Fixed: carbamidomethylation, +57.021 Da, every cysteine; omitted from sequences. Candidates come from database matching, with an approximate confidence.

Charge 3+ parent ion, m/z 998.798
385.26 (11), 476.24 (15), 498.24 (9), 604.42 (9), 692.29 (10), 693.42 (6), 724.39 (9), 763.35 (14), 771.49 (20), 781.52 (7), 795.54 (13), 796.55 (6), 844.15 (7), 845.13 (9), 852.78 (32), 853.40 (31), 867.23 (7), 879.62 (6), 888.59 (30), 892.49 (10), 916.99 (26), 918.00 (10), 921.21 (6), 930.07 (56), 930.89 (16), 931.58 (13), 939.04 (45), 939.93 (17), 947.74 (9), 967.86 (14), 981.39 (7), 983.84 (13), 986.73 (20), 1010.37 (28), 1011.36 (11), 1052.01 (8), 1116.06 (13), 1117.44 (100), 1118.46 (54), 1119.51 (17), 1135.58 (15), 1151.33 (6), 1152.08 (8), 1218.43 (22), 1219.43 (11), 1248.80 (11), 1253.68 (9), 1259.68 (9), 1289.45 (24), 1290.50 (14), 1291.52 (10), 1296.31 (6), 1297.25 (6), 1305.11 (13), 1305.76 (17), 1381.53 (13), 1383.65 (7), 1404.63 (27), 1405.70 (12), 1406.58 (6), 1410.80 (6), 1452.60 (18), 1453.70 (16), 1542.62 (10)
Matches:
1. RLDLPEGNDGWQAHDATPQEASEGIMR picked at isotope +1 (good)
Modifications: none
Elemental formula: C125H193N39O45S
Theoretical neutral mass: 2992.3733 Da
Cleavages seen: 16 of 26
Taxon: Magallana gigas
Residues whose order the peaks leave open: R1-D3, P5-E6, N8-D9, G10-W11, P18-Q19, S22-E23, G24-R27
Labelled peaks: {"y10": 1117.44, "b17-H2O++": 930.07, "y10 iso1": 1118.46, "b17++": 939.04, "b15++": 852.78, "b16++": 888.59, "b9": 1010.37, "y13": 1404.63, "y12": 1289.45, "y11": 1218.43, "y14++": 771.49, "b13": 1452.60, "b13 iso1": 1453.70, "y21++": 1135.58, "y4": 476.24, "y7 or b7-H2O": 763.35, "y12 iso1": 1290.50, "b20++": 1116.06, "b14++": 795.54, "y24++": 1305.11, "b12": 1381.53, "y13 iso1": 1405.70, "y11 iso1": 1219.43, "y23++": 1248.80, "b3": 385.26, "b9 iso1": 1011.36, "y6": 692.29, "y8": 892.49, "b4": 498.24, "b6": 724.39, "b23++": 1259.68, "b11": 1253.68, "b7": 781.52, "b16-H2O++": 879.62, "b21++": 1151.33, "y6 iso1": 693.42}

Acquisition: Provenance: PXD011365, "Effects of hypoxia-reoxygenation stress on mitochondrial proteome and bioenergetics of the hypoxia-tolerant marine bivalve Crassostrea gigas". Species sampled: Magallana gigas. Recorded for this sample: material: gill mitochondria; extract: phosphoprotein-enriched mitochondrial proteins. Protein cleavage by trypsin. Fragments were measured at unit resolution, so match them within 0.5 m/z.